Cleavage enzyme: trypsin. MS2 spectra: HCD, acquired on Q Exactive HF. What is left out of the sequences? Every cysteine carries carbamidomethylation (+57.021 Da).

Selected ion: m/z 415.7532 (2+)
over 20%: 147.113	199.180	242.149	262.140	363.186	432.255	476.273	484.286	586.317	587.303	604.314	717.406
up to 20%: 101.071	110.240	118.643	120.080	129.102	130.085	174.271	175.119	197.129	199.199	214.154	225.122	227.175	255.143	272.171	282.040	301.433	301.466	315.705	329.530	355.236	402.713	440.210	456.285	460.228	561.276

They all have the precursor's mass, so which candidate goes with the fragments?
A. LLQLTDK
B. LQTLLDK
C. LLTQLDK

LLQLTDK, choice A. Totals of matched b and y ions: 7 for A, 5 for B and 5 for C.

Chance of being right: 99%
Fragment annotation: imm Q (101.071) | y1-18 (129.102) | y1-17 (130.085) | y1 (147.113) | a2 (199.180) | internal-LQ-28 (214.154) | b2 (227.175) | internal-LQ (242.149) | y2 (262.140) | b3 (355.236) | y3 (363.186) | internal-LQLT (456.285) | y4 (476.273) | y5-18 (586.317) | y5-17 (587.303) | y6 (717.406)